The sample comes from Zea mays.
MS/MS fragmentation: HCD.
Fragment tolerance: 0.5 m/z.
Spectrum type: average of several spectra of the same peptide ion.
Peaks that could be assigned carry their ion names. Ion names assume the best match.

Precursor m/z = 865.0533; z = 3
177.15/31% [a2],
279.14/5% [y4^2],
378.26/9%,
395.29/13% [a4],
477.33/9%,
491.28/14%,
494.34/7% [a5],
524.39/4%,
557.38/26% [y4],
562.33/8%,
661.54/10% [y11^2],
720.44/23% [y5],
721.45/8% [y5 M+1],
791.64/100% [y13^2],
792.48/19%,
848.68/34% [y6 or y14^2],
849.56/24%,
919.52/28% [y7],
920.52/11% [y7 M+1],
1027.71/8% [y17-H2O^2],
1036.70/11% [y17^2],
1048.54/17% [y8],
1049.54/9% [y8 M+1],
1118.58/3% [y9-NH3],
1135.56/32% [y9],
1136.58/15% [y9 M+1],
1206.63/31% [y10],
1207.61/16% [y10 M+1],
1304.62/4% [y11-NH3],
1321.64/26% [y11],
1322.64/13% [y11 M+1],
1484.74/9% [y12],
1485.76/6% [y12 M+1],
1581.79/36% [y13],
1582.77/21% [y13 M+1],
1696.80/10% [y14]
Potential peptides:
  GFAFVEFVDPYDASEAQYHMNR [very high]
Chemical formula: C118H161N29O36S
Monoisotopic mass: 2592.1380 Da
Bond coverage: 11 of 21